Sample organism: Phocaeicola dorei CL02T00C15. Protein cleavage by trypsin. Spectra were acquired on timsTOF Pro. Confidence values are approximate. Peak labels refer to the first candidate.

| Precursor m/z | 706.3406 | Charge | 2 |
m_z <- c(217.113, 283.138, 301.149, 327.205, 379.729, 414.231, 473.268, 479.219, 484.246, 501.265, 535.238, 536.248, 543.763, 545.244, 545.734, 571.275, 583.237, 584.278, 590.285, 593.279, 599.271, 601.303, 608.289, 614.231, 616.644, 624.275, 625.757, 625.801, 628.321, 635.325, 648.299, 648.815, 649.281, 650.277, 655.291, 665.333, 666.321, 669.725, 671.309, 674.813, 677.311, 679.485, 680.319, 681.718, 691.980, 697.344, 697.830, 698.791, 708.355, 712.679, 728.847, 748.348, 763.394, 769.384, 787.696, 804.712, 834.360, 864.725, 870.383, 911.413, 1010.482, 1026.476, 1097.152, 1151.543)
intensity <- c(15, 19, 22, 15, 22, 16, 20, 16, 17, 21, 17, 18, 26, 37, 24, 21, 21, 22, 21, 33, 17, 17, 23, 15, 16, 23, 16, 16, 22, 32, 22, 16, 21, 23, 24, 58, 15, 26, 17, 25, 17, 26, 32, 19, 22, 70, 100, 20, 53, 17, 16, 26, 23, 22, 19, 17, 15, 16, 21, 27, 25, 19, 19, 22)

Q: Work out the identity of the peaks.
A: 535.238 = y5+ | 649.281 = y6+ +N | 748.348 = y7+ +V | 911.413 = y8+ +Y | 1010.482 = y9+ +V | 301.149 = b3+ +KGD | 501.265 = b5+ +TV | 763.394 = b7+ +YV | 283.138 = b3-H2O+ | 484.246 = b5-NH3+ | 697.830 = precursor-NH3++

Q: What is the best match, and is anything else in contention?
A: KGDTVYVNSGEDK, probability 99%

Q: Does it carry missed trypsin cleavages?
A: 1 skipped, after K1.

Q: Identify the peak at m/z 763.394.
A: The peak at m/z 763.394 is b7+: the first 7 residues (KGDTVYV), charge 1+.

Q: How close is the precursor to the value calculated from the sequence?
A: The calculated value is m/z 706.3386, and the resulting error is +2.8 ppm.

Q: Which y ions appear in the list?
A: y5, y6, y7, y8 and y9.